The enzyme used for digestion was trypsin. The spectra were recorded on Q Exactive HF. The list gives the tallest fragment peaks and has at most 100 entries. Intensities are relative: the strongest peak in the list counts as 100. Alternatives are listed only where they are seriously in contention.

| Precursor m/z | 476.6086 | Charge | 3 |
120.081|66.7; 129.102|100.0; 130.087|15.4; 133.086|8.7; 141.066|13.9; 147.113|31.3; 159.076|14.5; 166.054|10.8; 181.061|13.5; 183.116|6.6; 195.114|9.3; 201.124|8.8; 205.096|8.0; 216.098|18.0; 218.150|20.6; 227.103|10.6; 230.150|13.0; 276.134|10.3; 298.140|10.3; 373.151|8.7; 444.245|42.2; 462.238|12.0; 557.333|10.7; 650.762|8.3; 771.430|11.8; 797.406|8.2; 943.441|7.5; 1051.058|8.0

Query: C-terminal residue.
K, lysine.

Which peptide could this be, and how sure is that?
SQVTKIVDIPEAK 99%

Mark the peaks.
  129.102 y(1)-18
  130.087 y(1)-17
  147.113 y(1)
  201.124 y(2)-17
  216.098 b(2)
  218.150 y(2)
  298.140 b(3)-17
  444.245 y(4)
  557.333 y(5)
  771.430 y(7)

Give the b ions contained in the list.
b2.

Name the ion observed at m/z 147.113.
m/z: 147.113 | Ion: y(1) | Description: the last residue (K), charge 1+